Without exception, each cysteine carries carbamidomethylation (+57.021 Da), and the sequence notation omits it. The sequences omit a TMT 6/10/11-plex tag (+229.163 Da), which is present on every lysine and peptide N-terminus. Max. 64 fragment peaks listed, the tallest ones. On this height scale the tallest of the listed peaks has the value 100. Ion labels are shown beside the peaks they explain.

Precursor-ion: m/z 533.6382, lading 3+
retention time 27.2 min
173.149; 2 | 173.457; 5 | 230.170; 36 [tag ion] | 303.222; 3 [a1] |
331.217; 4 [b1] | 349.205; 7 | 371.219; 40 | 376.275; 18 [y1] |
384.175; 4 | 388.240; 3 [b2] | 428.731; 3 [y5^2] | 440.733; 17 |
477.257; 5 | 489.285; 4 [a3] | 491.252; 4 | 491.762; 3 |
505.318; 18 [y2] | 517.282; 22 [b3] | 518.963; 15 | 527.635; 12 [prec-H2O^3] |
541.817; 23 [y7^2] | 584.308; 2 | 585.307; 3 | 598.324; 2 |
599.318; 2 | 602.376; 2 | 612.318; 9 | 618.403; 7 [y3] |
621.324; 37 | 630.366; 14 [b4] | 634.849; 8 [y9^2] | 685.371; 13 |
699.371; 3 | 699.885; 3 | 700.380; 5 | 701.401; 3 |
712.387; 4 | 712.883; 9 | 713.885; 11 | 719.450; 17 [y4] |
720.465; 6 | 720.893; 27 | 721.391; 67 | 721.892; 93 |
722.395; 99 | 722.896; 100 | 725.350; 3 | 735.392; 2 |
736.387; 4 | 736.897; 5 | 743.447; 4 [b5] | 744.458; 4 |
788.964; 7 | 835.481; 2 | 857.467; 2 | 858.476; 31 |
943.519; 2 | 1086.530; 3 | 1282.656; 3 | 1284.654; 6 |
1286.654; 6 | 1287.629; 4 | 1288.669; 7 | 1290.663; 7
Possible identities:
- TGELIDTIEK with a sodium ion in place of a proton (+21.982 Da) (unlocalised) | 90%

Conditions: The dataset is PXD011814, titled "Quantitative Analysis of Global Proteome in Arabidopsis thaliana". The sample originates from Arabidopsis thaliana. Recorded for this sample: material: seedling. Enzyme: trypsin. Precursors were fragmented using HCD; instrument: Q Exactive.